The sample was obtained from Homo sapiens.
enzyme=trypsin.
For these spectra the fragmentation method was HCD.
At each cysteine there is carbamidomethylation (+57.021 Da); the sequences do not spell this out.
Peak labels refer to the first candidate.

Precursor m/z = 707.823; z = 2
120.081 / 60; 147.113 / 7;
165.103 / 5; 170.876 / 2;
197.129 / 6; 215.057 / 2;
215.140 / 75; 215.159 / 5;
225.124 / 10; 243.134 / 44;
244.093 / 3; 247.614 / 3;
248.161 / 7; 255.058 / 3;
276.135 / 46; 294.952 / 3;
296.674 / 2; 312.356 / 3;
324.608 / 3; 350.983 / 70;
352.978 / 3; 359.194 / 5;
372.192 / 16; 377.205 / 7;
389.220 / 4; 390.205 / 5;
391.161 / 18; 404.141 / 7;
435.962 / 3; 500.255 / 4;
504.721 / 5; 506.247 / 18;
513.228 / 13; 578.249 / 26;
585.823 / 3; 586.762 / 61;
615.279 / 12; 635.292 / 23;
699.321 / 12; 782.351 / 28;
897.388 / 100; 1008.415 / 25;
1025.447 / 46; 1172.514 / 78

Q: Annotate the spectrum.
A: 120.08 [imm F], 147.11 [y1], 215.14 [a2], 225.12 [b2-H2O], 243.13 [b2], 244.09 [int. QD], 248.16 [y2], 276.14 [int. FQ], 359.19 [y3-H2O], 372.19 [b3-H2O], 377.21 [y3], 389.22 [int. IFQ], 390.21 [b3], 391.16 [int. FQD], 500.26 [b4-H2O], 506.25 [y4], 513.23 [y8++], 578.25 [y9-NH3++], 586.76 [y9++], 615.28 [b5-H2O], 635.29 [y5], 897.39 [y7], 1008.42 [y8-NH3], 1025.45 [y8], 1172.51 [y9]

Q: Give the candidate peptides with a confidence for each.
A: EIFQDFQ(+0.98)EETK
Est. probability: 0.99
Also possible: nothing close

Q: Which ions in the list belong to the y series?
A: y1, y2, y3, y4, y5, y7, y8 and y9.